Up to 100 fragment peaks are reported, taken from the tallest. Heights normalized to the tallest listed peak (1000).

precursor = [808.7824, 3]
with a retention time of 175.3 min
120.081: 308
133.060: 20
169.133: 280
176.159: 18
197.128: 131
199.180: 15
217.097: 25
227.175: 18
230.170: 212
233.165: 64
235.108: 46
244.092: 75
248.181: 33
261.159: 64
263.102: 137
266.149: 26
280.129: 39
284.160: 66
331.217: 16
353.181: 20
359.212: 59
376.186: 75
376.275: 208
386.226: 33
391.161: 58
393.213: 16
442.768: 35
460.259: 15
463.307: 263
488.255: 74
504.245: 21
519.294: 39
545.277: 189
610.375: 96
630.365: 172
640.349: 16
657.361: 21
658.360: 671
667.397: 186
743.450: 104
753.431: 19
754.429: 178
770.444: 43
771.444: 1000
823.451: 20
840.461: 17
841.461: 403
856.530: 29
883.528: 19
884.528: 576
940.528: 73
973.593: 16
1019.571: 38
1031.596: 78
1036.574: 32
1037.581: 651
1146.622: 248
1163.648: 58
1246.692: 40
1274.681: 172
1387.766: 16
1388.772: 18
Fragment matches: 120.081 -> imm F | 169.133 -> internal-PV-CO | 197.128 -> internal-PV | 199.180 -> internal-LI-CO | 217.097 -> internal-FS-H2O | 227.175 -> internal-LI | 230.170 -> intact tag | 233.165 -> internal-LF-CO | 235.108 -> internal-FS | 244.092 -> internal-DQ | 261.159 -> internal-LF | 263.102 -> internal-FD | 266.149 -> internal-PVS-H2O | 284.160 -> internal-PVS | 331.217 -> a1 | 359.212 -> b1 | 376.186 -> internal-LFD | 376.275 -> y1 | 391.161 -> internal-FDQ | 460.259 -> a2 | 463.307 -> y2 | 488.255 -> b2 | 504.245 -> internal-LFDQ | 519.294 -> y8++ | 545.277 -> b3 | 610.375 -> y3 | 630.365 -> a4 | 640.349 -> b4-H2O | 658.360 -> b4 | 667.397 -> y4 | 743.450 -> a5 | 753.431 -> b5-H2O | 754.429 -> y5 | 771.444 -> b5 | 823.451 -> y6-H2O | 841.461 -> y6 | 856.530 -> a6 | 884.528 -> b6 | 940.528 -> y7 | 1019.571 -> y8-H2O | 1031.596 -> b7 | 1037.581 -> y8 | 1146.622 -> b8 | 1246.692 -> a9 | 1274.681 -> b9 | 1387.766 -> b10 | 1388.772 -> b10 iso1
Plausible peptides:
1. (tmt)-EEGLILFDQIPVSSGFSK(tmt), 99%
Modified residues: a TMT 6/10/11-plex tag on the N-terminus and a TMT 6/10/11-plex tag on K18
Molecular formula: C106[13C]8H180N22[15N]2O33
Monoisotopic mass: 2423.3354 Da
Error: -4.1 ppm
Share of listed intensity explained: 95%
Backbone bonds with an ion: 17 of 17
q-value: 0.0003
Protein: Mucin-5B (MUC5B, Q9HC84)
Species: Homo sapiens
Measured neutral mass: 2423.325 Da

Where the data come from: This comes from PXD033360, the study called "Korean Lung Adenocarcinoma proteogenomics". The sample was taken from Homo sapiens. Sample details: material: lung tissue; clinical group: never-smoker lung adenocarcinoma without EGFR or ALK alteration; extract: tryptic peptides, high-pH reversed-phase fraction, global proteome; fraction: 23. For digestion, trypsin was used. The peptide ions were fragmented by HCD; the mass spectrometer was Q Exactive.